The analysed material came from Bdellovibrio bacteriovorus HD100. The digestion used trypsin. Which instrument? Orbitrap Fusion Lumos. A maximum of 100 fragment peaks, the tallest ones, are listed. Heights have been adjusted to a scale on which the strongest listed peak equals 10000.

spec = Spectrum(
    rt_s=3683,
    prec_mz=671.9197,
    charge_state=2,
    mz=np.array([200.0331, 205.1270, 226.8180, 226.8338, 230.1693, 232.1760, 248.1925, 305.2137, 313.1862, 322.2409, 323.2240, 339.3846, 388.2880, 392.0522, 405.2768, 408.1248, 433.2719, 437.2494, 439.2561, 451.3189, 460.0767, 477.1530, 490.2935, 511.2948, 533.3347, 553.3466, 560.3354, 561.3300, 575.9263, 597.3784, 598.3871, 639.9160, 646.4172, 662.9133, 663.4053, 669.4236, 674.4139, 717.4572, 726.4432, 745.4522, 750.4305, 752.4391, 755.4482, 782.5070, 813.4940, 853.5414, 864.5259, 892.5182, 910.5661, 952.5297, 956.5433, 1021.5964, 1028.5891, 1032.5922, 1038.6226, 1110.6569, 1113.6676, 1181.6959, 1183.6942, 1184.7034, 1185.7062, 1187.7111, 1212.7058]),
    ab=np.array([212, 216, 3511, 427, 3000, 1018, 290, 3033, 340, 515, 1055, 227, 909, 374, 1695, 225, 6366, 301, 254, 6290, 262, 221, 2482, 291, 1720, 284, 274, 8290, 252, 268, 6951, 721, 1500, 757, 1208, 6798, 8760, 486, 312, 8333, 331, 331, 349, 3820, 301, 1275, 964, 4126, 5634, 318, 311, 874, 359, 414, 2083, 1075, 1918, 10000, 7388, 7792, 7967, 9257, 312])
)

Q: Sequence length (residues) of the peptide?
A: A total of 7 residues.

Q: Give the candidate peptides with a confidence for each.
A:
#1 (+304.21)-QGALAFK(+304.21) (0.99)

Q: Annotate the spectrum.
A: 451.3189: y1; 598.3871: y2; 669.4236: y3; 782.5070: y4; 853.5414: y5; 910.5661: y6; 433.2719: b1; 490.2935: b2; 561.3300: b3; 674.4139: b4; 745.4522: b5; 892.5182: b6; 405.2768: a1; 533.3347: a3; 646.4172: a4; 717.4572: a5; 864.5259: a6; 662.9133: p-18(2+); 663.4053: p-17(2+); 313.1862: int. GALA; 305.2137: tag ion

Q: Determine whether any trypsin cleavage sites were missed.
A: The peptide contains none.

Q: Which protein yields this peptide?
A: Branched-chain amino acid aminotransferase (ilvE, Q6MMA2), residues 298 to 304.

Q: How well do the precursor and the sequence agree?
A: Taking 671.9206 as the calculated m/z, the error equals -1.3 ppm.

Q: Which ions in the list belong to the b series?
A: b1, b2, b3, b4, b5 and b6.